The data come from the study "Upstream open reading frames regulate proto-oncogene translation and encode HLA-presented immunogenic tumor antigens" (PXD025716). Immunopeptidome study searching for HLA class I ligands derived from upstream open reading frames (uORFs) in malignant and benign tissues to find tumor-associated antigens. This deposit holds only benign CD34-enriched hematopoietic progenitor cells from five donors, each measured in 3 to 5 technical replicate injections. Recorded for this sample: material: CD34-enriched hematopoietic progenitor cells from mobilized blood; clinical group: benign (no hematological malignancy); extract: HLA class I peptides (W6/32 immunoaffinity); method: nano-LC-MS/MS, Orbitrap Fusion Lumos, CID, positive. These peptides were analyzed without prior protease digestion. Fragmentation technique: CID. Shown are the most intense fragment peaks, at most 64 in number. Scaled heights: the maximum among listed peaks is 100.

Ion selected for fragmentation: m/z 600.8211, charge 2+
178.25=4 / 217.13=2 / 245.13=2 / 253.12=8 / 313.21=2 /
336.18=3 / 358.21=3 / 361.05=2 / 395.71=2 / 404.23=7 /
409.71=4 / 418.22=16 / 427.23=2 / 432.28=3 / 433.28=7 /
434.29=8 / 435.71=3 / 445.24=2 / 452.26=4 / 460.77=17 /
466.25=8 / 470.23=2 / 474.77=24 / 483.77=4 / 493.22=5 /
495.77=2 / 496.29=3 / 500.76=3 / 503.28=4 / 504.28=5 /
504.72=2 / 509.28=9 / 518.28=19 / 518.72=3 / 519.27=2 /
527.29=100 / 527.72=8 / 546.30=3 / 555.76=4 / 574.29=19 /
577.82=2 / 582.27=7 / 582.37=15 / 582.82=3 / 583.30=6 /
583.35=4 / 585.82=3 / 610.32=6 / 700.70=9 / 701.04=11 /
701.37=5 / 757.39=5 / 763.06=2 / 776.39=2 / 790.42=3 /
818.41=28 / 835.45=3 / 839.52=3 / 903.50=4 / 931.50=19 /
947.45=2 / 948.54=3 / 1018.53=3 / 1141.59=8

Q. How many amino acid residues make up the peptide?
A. It contains 9 residues.

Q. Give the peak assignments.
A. {"y(2)": 253.12, "b(2)": 313.21, "b(5)-NH3 2+": 336.18, "int. PFL": 358.21, "b(6)-NH3 2+": 409.71, "b(6) 2+": 418.22, "b(3)-NH3": 427.23, "int. PFLS": 445.24, "b(7)-NH3 2+": 466.25, "b(7) 2+": 474.77, "b(8)-H2O 2+": 509.28, "b(8) 2+": 518.28, "b(4)-NH3": 574.29, "y(5)": 610.32, "y(6)": 757.39, "b(6)-NH3": 818.41, "b(6)": 835.45, "b(7)-NH3": 931.50, "b(8)-NH3": 1018.53}

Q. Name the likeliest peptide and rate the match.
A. RRMFPFLSF
Posterior probability: 99%

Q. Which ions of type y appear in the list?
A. y2, y5 and y6.

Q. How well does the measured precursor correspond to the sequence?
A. Expected m/z 600.8210; deviation +0.2 ppm.